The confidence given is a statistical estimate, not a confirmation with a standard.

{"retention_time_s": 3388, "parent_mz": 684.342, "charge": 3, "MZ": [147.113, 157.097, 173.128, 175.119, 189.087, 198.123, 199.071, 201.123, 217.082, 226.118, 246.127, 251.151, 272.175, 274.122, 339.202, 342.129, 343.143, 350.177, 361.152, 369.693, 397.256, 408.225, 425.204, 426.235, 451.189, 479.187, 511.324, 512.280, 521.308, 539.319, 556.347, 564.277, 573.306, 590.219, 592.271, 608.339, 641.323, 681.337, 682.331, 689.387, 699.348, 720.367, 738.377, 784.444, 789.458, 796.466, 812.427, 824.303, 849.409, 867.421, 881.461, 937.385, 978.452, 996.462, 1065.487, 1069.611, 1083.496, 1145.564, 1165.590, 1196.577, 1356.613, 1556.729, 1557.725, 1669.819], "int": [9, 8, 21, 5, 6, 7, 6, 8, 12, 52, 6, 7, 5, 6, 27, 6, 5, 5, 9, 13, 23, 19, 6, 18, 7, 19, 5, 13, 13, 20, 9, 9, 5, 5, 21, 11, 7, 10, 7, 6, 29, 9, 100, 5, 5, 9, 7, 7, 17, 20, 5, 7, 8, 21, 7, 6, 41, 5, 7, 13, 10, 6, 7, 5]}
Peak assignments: 738.377 y6, 226.118 internal PQ, 1083.496 y9, 699.348 internal PQLSLC[Carbamidomethyl], 339.202 internal PQL, 397.256 y3, 592.271 internal PEDHI, 173.128 internal LS-CO, 996.462 y8, 867.421 y7, 539.319 internal PQLSL, 479.187 internal PEDH, 426.235 internal PQLS, 849.409 y7-H2O, 512.280 y4, 369.693 y6 2+, 1196.577 y10, 217.082 internal SE, 1356.613 y11, 720.367 y6-H2O, 147.113 y1, 361.152 internal SLC[Carbamidomethyl], 201.123 internal LS, 978.452 y8-H2O, 157.097 b2, 1065.487 y9-H2O, 251.151 internal HI, 198.123 internal PQ-CO, 641.323 y5, 1557.725 y13 isotope, 425.204 y7-H2O 2+, 274.122 internal LC[Carbamidomethyl], 199.071 internal SE-H2O, 342.129 internal PED, 1556.729 y13, 246.127 internal LC[Carbamidomethyl]-CO, 189.087 internal SE-CO, 343.143 internal SLC[Carbamidomethyl]-H2O, 1669.819 y14
Putative IDs:
- GVPQLSLC[Carbamidomethyl]LSEEPEDHIK	99%
Modifications: carbamidomethylation on C8 | Calculated mass: 2050.0041 Da

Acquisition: In terms of species, the sample is from Ovis aries. Protease for the digest: trypsin. Instrument | Q Exactive Plus.